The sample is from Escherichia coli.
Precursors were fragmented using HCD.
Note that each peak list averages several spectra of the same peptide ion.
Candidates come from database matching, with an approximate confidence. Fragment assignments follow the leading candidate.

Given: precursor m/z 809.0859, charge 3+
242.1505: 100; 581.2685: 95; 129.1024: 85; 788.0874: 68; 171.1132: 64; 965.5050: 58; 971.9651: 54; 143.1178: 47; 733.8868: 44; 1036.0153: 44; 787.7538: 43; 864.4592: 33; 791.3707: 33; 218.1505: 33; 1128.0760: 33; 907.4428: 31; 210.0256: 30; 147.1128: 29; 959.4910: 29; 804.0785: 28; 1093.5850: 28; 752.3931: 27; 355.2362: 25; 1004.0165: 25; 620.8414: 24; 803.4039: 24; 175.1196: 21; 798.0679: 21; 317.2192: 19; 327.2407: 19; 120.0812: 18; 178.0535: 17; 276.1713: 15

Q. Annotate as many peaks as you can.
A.
mz,ion
147.11,y1+
218.15,y2+
317.22,y3+
864.46,y7+
965.51,y8+
620.84,y10++
733.89,y12++
907.44,y15++
971.97,y16++
1036.02,y17++
1128.08,y19++
752.39,y19+++
171.11,b2+
242.15,b3+
355.24,b4+
959.49,b9+
129.10,y1-H2O+
1004.02,y17-CH4SO++
143.12,a2+
327.24,a4+
787.75,parent-CH4SO+++
276.17,int FK
120.08,immonium F
788.09,parent-CH4SO+++ iso1

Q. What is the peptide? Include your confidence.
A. AVALKEAM[+15.9949]EPEFKTYQQQVAK (99%)